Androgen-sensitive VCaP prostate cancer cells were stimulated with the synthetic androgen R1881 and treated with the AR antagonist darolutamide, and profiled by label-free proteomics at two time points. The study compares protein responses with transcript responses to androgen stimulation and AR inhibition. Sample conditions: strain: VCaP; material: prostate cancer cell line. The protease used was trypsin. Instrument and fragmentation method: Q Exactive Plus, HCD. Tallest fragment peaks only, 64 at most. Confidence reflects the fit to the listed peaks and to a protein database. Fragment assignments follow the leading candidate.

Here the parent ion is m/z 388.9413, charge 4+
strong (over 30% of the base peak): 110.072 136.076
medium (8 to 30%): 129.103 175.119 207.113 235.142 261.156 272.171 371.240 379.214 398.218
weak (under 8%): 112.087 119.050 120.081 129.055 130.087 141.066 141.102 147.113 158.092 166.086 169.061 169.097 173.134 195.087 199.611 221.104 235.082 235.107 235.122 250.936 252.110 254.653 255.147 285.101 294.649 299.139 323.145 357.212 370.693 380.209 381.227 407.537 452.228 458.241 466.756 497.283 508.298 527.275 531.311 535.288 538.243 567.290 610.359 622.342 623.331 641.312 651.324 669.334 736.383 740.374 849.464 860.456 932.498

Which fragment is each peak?
175.119 = y1 +R | 272.171 = y2 +P | 371.240 = y3 +V | 508.298 = y4 +H | 254.653 = y4²⁺ | 622.342 = y5 +N | 736.383 = y6 +N | 849.464 = y7 +I | 567.290 = y9²⁺ +HM(+15.99) | 235.107 = b2 +AY | 158.092 = y1-NH3 | 255.147 = y2-NH3 | 932.498 = y8-CH4SO | 535.288 = y9-CH4SO²⁺ | 207.113 = a2 | 252.110 = int. NH | 285.101 = int. HM(+15.99) | 323.145 = int. ANH | 110.072 = imm(H) | 112.087 = imm(R-NH3) | 136.076 = imm(Y)

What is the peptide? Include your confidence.
AYANHM(+15.99)INNHVPR
Reliability: 99%

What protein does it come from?
Pogo transposable element with ZNF domain (POGZ, Q7Z3K3), residues 785 to 797.